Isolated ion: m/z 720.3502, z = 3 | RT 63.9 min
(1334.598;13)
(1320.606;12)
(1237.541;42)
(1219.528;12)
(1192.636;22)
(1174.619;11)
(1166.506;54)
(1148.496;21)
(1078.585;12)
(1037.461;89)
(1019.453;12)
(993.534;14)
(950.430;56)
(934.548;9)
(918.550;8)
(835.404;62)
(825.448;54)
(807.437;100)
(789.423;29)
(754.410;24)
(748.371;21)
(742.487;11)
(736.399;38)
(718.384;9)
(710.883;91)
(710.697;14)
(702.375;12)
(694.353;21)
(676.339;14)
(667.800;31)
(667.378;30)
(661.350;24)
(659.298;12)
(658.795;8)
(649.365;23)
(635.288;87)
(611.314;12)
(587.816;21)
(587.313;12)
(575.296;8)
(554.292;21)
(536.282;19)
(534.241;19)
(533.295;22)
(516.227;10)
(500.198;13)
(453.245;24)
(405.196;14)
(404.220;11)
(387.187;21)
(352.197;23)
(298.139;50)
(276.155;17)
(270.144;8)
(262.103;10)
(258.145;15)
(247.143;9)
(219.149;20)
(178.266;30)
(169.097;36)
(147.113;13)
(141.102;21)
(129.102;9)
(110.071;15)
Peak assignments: 147.113: y1, 276.155: y2, 405.196: y3, 534.241: y4, 635.288: y5, 748.371: y6, 835.404: y7, 950.430: y8, 1037.461: y9, 1166.506: y10, 1237.541: y11, 1334.598: y12, 667.800: y12^2, 352.197: b3, 453.245: b4, 554.292: b5, 667.378: b6, 754.410: b7, 825.448: b8, 993.534: b10, 129.102: y1-H2O, 258.145: y2-H2O, 387.187: y3-H2O, 516.227: y4-H2O, 1019.453: y9-H2O, 1148.496: y10-H2O, 1219.528: y11-H2O, 658.795: y12-H2O^2, 536.282: b5-H2O, 649.365: b6-H2O, 736.399: b7-H2O, 807.437: b8-H2O, 404.220: b8-H2O^2, 141.102: internal-AP-CO, 169.097: internal-AP, 298.139: internal-PAE, 500.198: internal-PAESD, 110.071: imm H, 659.298: y12-H2O^2+i
Ranked matches:
- TLHTTLSAPAESDSITEEEK 99%
Modified residues: none
Theoretical neutral mass: 2158.0277 Da
Error: +0.5 ppm
Share of listed intensity explained: 72%
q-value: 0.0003
Protein's organism: Saccharomyces cerevisiae
Precursor neutral mass: 2158.029 Da

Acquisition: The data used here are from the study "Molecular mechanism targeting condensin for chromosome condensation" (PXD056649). Derived from Saccharomyces cerevisiae. Recorded for this sample: material: recombinant full-length Sgo1 with condensin holo-complex; treatment: BS3 crosslinking; extract: gel band, GluC then trypsin digest. Protein cleavage by trypsin. These spectra were measured on Orbitrap Fusion Lumos.